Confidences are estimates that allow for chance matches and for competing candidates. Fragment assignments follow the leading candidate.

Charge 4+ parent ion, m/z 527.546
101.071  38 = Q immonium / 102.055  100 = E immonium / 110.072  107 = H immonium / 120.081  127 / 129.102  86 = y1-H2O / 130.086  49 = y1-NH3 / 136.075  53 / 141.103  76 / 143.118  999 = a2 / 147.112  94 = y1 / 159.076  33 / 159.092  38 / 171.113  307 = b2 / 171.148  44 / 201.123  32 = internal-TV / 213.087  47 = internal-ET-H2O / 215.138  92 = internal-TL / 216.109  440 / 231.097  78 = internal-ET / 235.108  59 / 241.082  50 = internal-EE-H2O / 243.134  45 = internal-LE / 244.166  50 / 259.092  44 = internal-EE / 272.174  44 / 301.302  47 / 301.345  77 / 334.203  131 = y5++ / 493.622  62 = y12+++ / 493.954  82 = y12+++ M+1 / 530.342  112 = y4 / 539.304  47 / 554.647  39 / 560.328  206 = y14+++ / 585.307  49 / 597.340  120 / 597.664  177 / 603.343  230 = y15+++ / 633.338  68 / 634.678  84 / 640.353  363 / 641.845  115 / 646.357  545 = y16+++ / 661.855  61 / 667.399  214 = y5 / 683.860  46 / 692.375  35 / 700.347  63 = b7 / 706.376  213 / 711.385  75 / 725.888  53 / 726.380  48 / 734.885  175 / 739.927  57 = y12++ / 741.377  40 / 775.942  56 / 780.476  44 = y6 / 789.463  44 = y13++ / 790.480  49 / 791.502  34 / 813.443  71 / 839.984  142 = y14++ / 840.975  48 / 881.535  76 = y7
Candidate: GLEETVARELQTLHNLRK
ID confidence: confident
PTMs: none
Formula: C90H155N29O29
Theoretical neutral mass: 2106.1546 Da
Bond coverage: 11 of 17
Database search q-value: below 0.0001
Source protein: Kinesin heavy chain isoform 5A (Kif5a, P33175)
Taxon: Mus musculus
Order taken from the database: G1-L2, R8-Q11, N15-R17

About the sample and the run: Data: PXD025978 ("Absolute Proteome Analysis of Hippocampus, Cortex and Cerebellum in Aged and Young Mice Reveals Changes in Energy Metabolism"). The biological source of the sample is Mus musculus. Experimental condition: strain: C57BL/10J; extract: SDS lysate, MED FASP LysC and trypsin digest. Enzymatic digestion was performed using trypsin. The instrument in this experiment was Q Exactive HF; ions were fragmented by HCD.